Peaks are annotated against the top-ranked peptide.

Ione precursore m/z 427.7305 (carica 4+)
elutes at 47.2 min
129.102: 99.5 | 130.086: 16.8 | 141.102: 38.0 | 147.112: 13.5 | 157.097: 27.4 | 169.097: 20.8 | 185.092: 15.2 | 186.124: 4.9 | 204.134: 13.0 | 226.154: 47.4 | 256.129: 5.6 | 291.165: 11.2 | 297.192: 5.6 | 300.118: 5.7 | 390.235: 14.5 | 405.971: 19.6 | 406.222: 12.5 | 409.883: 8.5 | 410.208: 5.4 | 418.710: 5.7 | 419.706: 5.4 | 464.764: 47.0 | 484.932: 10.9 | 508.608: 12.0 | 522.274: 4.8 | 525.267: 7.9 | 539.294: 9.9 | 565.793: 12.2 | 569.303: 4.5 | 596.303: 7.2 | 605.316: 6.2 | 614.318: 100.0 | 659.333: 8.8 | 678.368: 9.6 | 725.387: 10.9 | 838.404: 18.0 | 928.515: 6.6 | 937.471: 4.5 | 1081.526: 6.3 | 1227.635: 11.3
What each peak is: 614.318 = y12++ | 129.102 = y1-H2O | 226.154 = internal PK | 464.764 = y9++ | 141.102 = internal PA-CO | 157.097 = a2 | 169.097 = internal PA | 405.971 = y16++++ | 130.086 = y1-NH3 | 185.092 = b2 | 390.235 = y4 | 147.112 = y1 | 204.134 = y2 | 406.222 = y16++++ isotope | 565.793 = y11++ | 508.608 = y15+++ | 1227.635 = y12 | 291.165 = y3 | 484.932 = y14+++ | 678.368 = y13++ | 659.333 = y7 | 409.883 = y12+++ | 525.267 = internal PKPSD | 928.515 = y9 | 605.316 = y12-H2O++ | 300.118 = internal PSD | 256.129 = b3 | 297.192 = internal APK | 186.124 = y2-H2O | 522.274 = y10++ | 569.303 = internal PSDLR
Best candidate: SPAPKPSDLRPGDVSGK - secure, 99%
Calculated monoisotopic mass: 1706.8951 Da
Precursor mass error: -1.3 ppm
Intensity explained: 89%
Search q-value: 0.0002
Organism: Mus musculus
Measured neutral mass: 1706.893 Da

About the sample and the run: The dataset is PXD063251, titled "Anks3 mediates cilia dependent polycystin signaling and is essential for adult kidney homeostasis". Sample species: Mus musculus. The study asks how Anks3 mediates cilia-dependent polycystin signaling in the kidney. Anks3 was immunoprecipitated from primary kidney cell cultures of an inducible Pkd1 conditional mouse line, with (Pkd1 knockout) or without (wild type) in vitro doxycycline induction, three mice each. The Anks3 interactors and phosphorylation changes were compared by label-free proteomics. Experimental condition: strain: Pkd1 flox/flox; Pax8rtTA; TetOCre; material: primary kidney cell culture; extract: anti-Anks3 immunoprecipitate, 75 kDa gel band. The proteins were cleaved with trypsin. Measured on Q Exactive Plus.